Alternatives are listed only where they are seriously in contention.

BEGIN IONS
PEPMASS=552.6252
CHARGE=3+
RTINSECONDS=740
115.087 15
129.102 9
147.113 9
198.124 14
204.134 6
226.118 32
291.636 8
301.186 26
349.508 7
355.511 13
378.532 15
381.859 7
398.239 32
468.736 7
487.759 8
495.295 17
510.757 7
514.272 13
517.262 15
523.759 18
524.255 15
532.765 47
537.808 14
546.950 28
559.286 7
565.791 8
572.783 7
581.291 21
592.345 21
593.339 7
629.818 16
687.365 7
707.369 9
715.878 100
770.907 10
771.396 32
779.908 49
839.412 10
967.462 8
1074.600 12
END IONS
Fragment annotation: y1-H2O 129.102, y1 147.113, a2 198.124, y2 204.134, b2 226.118, y3 301.186, y4 398.239, y5 495.295, b10-H2O^2+ 523.759, b10-NH3^2+ 524.255, b10^2+ 532.765, y10^2+ 537.808, prec-NH3^3+ 546.950, b11-NH3^2+ 572.783, b11^2+ 581.291, y6 592.345, b12^2+ 629.818, y13^2+ 687.365, y14-NH3^2+ 707.369, y14^2+ 715.878, y15-H2O^2+ 770.907, y15-NH3^2+ 771.396, y15^2+ 779.908, y10 1074.600
Top hit: PQGGNQPQRTPPPPGK, probability 0.99
PTMs: none | Mass error: -0.1 ppm

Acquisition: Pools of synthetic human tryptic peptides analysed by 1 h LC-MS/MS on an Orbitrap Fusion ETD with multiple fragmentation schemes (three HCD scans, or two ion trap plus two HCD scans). Fragmented by HCD. Source: synthetic peptides.